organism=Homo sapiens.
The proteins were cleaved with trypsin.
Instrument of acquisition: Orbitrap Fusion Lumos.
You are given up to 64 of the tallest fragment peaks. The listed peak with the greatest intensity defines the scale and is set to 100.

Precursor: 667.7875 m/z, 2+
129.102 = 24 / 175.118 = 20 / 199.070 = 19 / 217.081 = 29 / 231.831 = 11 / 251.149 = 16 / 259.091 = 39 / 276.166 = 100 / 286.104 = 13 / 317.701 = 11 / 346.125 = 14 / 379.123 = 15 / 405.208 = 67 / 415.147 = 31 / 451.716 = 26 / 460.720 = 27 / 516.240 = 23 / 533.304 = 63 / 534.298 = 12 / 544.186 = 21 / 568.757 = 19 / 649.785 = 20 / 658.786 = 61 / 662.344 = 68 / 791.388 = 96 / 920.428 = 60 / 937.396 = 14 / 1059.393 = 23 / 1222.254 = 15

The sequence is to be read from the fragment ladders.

The precursor at m/z 667.7875 with charge 2+ has a neutral mass of 1333.560 Da.

y series, reading in from the C-terminus, initial value water plus a proton (19.018):
y1 175.118: +156.100 = R
y2 276.166: +101.048 = T
y3 405.208: +129.042 = E
y4 533.304: +128.096 = K
y5 662.344: +129.040 = E
y6 791.388: +129.044 = E
y7 920.428: +129.040 = E
Gap between the last y ion and the whole peptide (MH+): 414.14 = a gap of unknown composition

From the N-terminus, the b series, with one proton (1.007) as its origin:
b ion 199.070: +198.063 = a gap of unknown composition
b ion 286.104: +87.034 = S
b ion 415.147: +129.043 = E
b ion 544.186: +129.039 = E
b ion 1059.393: +515.207 = a gap of unknown composition
Mass difference, last b ion to MH+ minus H2O: 257.16 = possibly R + T

From these steps alone: <198.063>SEEEEKETR.

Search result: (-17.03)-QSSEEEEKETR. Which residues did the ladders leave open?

198.063 Da is (-17.03)-QS, whose residues add up to 198.064.
Calculated mass 1333.563 Da; observed 1333.560 Da.

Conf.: 0.99
Ions assigned: y1 175.118; y2 276.166; y3 405.208; y4 533.304; y5 662.344; y6 791.388; y7 920.428; y7++ 460.720; y9++ 568.757; b2 199.070; b3 286.104; b4 415.147; b5 544.186; b9 1059.393; y7-H2O++ 451.716; y8-H2O++ 516.240; precursor-H2O++ 658.786; SE internal 217.081; EE internal 259.091; SEE internal 346.125